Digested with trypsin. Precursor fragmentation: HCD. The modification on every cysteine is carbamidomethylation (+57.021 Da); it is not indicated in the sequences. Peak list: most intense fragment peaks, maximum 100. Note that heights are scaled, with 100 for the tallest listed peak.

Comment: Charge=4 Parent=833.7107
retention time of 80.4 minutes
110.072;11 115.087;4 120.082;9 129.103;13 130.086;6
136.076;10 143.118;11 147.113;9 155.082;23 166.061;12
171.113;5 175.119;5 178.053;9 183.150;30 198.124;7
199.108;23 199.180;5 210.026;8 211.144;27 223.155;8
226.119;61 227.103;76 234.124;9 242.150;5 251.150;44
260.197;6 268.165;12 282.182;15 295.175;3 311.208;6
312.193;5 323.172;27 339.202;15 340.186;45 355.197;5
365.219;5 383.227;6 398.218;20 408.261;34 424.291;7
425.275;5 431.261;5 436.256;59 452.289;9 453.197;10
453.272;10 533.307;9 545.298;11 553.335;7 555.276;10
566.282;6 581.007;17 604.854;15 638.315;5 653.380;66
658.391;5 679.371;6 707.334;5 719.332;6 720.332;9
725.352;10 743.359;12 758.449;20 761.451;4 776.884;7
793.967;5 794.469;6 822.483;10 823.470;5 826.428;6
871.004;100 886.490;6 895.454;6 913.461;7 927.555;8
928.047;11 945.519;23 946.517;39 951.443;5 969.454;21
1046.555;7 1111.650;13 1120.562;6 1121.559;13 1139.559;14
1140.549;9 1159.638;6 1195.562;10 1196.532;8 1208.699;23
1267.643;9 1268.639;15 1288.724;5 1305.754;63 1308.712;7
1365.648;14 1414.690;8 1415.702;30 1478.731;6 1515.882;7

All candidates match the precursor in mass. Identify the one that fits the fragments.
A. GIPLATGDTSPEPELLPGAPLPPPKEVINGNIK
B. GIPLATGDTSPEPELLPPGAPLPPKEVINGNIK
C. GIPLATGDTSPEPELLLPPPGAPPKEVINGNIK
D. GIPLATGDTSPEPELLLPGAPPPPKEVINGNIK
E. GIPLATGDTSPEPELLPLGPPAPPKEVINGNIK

Candidate A. Per candidate, the matched b and y ions number 27 for A, 22 for B, 21 for C, 23 for D and 22 for E.

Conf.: 99%
Peak annotations: 129.103 [y1-H2O] | 130.086 [y1-NH3] | 143.118 [a2] | 147.113 [y1] | 171.113 [b2] | 226.119 [internal PGA] | 260.197 [y2] | 268.165 [b3] | 282.182 [internal PLA] | 323.172 [internal PGAP] | 339.202 [internal LPGA] | 340.186 [internal PEL] | 355.197 [internal PKE] | 383.227 [internal PLAT] | 424.291 [a5] | 431.261 [y4] | 436.256 [internal PGAPL] | 452.289 [b5] | 453.197 [internal PEPE] | 453.272 [internal PELL] | 533.307 [internal PGAPLP] | 545.298 [y5] | 553.335 [b6] | 555.276 [internal PLATGD] | 566.282 [internal PEPEL] | 581.007 [y17+++] | 604.854 [y11++] | 653.380 [y12++] | 658.391 [y6] | 679.371 [internal PEPELL] | 758.449 [y14++] | 793.967 [y15++] | 794.469 [y15++ isotope] | 822.483 [y16++] | 826.428 [b9] | 871.004 [y17++] | 886.490 [y8] | 895.454 [b10-H2O] | 913.461 [b10] | 927.555 [y18++] | 1111.650 [y10] | 1121.559 [b12-H2O] | 1139.559 [b12] | 1208.699 [y11] | 1288.724 [y12-NH3] | 1305.754 [y12] | 1365.648 [b14] | 1478.731 [b15] | 1515.882 [y14]